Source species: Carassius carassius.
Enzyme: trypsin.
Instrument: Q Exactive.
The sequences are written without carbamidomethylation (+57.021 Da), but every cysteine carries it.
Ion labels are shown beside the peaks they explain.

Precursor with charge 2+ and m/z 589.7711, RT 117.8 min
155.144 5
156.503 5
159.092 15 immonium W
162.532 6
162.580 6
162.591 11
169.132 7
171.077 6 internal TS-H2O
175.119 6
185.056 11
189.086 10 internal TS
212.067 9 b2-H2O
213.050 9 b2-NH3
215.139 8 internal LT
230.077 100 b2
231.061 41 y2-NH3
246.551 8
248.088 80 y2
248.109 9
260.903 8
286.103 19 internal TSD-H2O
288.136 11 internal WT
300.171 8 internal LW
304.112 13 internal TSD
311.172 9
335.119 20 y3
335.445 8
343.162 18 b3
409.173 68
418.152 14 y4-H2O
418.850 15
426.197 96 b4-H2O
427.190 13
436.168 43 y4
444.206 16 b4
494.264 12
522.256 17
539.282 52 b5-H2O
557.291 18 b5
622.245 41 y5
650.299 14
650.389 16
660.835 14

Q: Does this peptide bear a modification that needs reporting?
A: None.

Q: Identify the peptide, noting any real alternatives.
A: DNLTLWTSDN [high]

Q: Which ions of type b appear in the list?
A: b2, b3, b4 and b5.

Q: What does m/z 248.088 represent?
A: m/z 248.088 is assigned as y2, that is, the last 2 residues (DN), charge 1+.

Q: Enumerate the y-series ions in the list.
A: y2, y3, y4 and y5.